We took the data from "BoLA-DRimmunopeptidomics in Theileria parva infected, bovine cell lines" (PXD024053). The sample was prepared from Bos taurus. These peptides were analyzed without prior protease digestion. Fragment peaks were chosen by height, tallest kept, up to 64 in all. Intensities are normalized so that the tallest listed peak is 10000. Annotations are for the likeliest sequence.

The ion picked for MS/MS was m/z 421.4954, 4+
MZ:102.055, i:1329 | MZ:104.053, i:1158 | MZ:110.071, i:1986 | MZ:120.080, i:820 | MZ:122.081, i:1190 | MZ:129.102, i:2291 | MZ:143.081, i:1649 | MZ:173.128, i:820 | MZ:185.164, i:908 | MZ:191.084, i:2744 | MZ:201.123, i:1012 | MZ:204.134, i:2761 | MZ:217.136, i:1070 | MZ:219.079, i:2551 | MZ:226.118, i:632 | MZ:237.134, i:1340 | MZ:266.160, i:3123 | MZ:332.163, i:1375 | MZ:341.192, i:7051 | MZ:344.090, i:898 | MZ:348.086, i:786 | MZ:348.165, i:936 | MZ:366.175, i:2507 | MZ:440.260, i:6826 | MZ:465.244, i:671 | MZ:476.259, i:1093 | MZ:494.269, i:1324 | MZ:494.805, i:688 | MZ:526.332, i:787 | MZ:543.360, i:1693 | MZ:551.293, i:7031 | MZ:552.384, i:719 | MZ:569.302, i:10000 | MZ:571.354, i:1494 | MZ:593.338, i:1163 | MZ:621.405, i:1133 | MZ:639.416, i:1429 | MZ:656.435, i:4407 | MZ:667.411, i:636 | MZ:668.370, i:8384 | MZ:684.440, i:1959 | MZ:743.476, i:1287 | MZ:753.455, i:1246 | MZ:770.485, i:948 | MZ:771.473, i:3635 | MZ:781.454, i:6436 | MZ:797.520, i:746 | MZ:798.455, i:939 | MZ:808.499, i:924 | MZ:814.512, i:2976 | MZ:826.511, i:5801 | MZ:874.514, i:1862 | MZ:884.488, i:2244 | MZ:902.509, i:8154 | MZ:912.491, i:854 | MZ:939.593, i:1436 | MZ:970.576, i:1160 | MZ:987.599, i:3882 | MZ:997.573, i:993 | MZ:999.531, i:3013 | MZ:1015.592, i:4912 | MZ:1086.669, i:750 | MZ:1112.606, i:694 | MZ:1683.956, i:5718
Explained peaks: 569.302 [y5], 668.370 [y6], 902.509 [b8], 341.192 [y3], 551.293 [y5-H2O], 440.260 [y4], 781.454 [y7], 1015.592 [b9], 987.599 [a9], 771.473 [b7], 266.160 [internal HK], 999.531 [y9], 204.134 [y2], 191.084 [internal SM-CO], 219.079 [internal SM], 366.175 [internal EVH], 110.071 [H immonium], 684.440 [b6], 874.514 [a8], 543.360 [a5], 571.354 [b5], 332.163 [internal LSM], 237.134 [internal VH], 102.055 [E immonium], 494.269 [internal EVHK], 743.476 [a7], 753.455 [b7-H2O], 104.053 [M immonium], 201.123 [internal SL], 348.165 [internal EVH-H2O], 912.491 [y8], 173.128 [internal SL-CO], 1112.606 [y10], 465.244 [internal VEVH], 667.411 [b6-NH3], 226.118 [b2-NH3]
ID: NKKSLLSMLVEVHKG, probability 95%
Calculated mass: 1681.9549 Da; Bond coverage: 9 of 14; Source protein: Carboxypeptidase D (CPD, E1BLR9); Protein's organism: Bos taurus; Measured neutral mass: 1681.952 Da; Order not fixed by the main ion series: N1-L5, K14-G15